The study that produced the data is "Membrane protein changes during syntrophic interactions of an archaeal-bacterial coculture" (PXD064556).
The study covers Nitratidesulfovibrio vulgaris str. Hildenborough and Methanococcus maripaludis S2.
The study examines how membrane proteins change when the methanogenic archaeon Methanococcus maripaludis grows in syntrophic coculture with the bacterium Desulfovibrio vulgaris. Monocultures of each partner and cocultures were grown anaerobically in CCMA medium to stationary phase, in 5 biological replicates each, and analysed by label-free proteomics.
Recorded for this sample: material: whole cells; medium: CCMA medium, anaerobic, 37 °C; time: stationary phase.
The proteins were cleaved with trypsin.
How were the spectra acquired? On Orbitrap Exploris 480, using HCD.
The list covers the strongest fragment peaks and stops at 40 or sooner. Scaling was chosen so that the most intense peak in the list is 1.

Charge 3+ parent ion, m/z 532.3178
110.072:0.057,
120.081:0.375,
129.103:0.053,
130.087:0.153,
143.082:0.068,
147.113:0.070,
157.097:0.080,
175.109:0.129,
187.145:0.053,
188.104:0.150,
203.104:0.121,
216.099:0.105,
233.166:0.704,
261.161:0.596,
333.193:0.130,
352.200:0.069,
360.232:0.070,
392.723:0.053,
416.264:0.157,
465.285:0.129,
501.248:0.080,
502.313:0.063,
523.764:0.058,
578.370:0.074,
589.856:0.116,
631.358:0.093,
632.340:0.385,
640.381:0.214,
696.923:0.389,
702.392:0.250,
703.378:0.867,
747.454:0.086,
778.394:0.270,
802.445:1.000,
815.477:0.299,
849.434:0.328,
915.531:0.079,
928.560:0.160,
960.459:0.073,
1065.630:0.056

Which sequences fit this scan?
TTLTLHIIAEAQKR
Assignment confidence: 0.99
Alternatives: none in contention

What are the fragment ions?
110.07 is imm H; 175.11 is a2; 203.10 is b2; 352.20 is int(TLH); 465.29 is int(LTLH); 502.31 is y4; 589.86 is y10^2; 631.36 is y5; 640.38 is y11^2; 696.92 is y12^2; 702.39 is y6; 747.45 is y13^2; 815.48 is y7; 928.56 is y8; 1065.63 is y9
Likely interfering peptide: FLVATDVAAR (2+, m/z 531.80): 261.16 is b2; 360.23 is b3; 416.26 is y4; 632.34 is y6; 703.38 is y7; 802.45 is y8; 915.53 is y9